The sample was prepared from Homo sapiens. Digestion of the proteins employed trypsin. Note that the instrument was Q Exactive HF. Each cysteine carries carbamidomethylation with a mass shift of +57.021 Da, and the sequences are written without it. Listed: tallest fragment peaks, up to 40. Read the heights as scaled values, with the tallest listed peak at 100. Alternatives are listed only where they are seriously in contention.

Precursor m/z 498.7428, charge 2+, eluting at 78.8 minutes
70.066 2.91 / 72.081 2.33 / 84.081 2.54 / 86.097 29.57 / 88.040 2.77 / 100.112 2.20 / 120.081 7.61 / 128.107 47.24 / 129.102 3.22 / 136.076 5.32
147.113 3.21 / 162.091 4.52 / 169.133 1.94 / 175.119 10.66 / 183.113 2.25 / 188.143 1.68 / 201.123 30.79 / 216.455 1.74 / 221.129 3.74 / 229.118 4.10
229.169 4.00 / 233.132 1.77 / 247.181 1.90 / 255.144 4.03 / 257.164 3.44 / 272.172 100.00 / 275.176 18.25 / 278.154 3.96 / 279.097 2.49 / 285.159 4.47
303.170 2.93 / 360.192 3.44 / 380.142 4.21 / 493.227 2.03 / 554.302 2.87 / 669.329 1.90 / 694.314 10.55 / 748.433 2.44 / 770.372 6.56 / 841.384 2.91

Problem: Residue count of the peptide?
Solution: Residue count: 8.

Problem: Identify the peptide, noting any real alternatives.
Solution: [+42.0106]-IFGSYDPR (prob. 90%)

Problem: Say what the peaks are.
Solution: immonium P (70.066), immonium L/I (86.097), immonium D (88.040), immonium F (120.081), a1+ (128.107), immonium Y (136.076), y1+ (175.119), y2-NH3+ (255.144), y2+ (272.172), a2+ (275.176), YD internal (279.097), b2-H2O+ (285.159), b2+ (303.170), b3+ (360.192), y6+ (694.314), y7+ (841.384)

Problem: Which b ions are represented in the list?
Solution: b2 and b3.

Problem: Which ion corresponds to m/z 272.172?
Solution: At m/z 272.172 the ion is y2+, which denotes the last 2 residues (PR), charge 1+.

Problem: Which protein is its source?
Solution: Cathepsin G (CTSG, P08311), residues 175 to 182.